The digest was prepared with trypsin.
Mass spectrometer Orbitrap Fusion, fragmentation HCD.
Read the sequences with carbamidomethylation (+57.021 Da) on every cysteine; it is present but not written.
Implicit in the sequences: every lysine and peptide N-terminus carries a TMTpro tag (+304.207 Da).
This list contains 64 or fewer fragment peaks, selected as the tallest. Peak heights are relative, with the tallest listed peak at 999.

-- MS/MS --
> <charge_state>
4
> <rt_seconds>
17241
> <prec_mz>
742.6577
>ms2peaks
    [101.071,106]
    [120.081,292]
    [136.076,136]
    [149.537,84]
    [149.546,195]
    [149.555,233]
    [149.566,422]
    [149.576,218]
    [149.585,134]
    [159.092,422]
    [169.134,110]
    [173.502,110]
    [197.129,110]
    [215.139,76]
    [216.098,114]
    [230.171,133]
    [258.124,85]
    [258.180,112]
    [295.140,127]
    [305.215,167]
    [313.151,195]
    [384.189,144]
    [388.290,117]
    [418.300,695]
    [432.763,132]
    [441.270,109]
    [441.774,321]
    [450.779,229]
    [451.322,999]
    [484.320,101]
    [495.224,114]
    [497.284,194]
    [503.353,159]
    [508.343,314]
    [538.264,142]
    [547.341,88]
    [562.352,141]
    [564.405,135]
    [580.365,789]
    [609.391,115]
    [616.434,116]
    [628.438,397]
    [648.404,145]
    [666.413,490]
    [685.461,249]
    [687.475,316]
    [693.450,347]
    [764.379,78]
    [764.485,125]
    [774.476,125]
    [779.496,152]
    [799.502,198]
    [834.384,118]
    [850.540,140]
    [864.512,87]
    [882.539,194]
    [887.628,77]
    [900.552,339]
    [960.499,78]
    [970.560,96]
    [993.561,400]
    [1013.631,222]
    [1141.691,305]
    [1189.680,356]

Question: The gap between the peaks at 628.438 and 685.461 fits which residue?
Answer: Gap 57.023: glycine (G), residue mass 57.021.

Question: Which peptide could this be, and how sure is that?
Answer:
- LPIGNTIQPSQAATFMNDAIEK (high)

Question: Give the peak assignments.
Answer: immonium Q at 101.071, immonium F at 120.081, int. TI-H2O at 197.129, int. TI at 215.139, int. NT at 216.098, int. QPS-H2O at 295.140, whole tag at 305.215, int. QPS at 313.151, int. PSQA at 384.189, b1 at 418.300, y1 at 451.322, y6^2+ at 497.284, y2-H2O at 562.352, y2 at 580.365, b3 at 628.438, b4 at 685.461, y3 at 693.450, y4 at 764.485, b5 at 799.502, b6-H2O at 882.539, b6 at 900.552, y6 at 993.561, b7 at 1013.631, b8 at 1141.691

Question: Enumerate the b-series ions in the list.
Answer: b1, b3, b4, b5, b6, b7 and b8.

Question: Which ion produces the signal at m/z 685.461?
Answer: The peak at m/z 685.461 is assigned to b4, which represents the first 4 residues (LPIG), charge 1+.